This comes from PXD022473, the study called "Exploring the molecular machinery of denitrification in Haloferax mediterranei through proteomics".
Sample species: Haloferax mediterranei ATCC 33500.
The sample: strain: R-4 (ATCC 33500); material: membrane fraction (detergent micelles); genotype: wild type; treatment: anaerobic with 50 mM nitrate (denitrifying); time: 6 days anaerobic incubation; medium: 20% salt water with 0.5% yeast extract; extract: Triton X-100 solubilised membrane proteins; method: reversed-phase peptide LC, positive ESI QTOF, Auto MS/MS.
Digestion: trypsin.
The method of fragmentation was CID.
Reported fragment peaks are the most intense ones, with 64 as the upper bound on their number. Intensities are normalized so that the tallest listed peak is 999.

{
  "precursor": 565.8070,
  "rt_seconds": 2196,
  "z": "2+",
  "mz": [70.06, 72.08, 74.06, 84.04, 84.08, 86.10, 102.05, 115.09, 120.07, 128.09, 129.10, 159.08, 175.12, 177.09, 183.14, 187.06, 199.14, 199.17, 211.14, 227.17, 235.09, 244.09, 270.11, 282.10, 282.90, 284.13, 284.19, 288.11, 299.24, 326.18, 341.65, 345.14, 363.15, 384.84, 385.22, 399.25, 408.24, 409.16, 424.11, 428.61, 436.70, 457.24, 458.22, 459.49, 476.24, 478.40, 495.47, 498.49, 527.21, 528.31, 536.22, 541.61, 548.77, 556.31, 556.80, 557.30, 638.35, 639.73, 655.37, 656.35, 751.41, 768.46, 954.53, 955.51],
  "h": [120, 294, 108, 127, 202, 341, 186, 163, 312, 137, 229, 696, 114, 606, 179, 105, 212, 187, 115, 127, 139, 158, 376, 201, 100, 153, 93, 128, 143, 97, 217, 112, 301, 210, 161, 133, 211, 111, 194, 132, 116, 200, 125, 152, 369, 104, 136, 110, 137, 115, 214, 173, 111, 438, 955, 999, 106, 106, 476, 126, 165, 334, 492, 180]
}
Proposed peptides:
1. KVDNVVIGEGT [confident]
Modifications: none | Chemical formula: C48H83N13O18 | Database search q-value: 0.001 | Species: Haloferax mediterranei | Order not fixed by the main ion series: K1-N4, G8-E9
Ions assigned:
immonium V: 72.08
immonium E-18: 84.04
immonium K-17: 84.08
immonium L/I: 86.10
y1-18: 102.05
y1: 120.07
y2-18: 159.08
y2: 177.09
VV internal: 199.14
y3-18: 288.11
y4-18: 345.14
y4: 363.15
b4: 457.24
y5-18: 458.22
y5: 476.24
a5: 528.31
b5: 556.31
precursor-18(2+): 556.80
precursor-17(2+): 557.30
b6-17: 638.35
b6: 655.37
y7-18: 656.35
b7: 768.46
b9: 954.53